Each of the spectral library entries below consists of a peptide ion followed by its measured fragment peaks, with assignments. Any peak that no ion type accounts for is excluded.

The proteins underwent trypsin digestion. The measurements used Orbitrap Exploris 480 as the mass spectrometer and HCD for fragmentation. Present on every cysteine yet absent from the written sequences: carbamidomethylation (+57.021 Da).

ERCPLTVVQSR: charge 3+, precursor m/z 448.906
158.092 8 y1-NH3
173.128 13 TV-CO internal
175.119 17 y1
201.123 7 TV internal
223.594 6 b3^2
228.134 7 VQ internal
262.151 16 y2
272.120 7 b4^2
286.151 8 b2
370.181 15 b6-H2O^2
373.181 9 y3-NH3
379.186 7 b6^2
390.209 51 y3
418.187 7 a3
428.170 28 b3-H2O
446.181 60 b3
489.277 100 y4
588.346 52 y5
628.325 15 a5
656.318 28 b5
689.393 68 y6
729.366 7 a6
739.354 24 b6-H2O
757.366 22 b6
828.438 8 a7
856.433 9 b7
Match confidence: near certain, 99%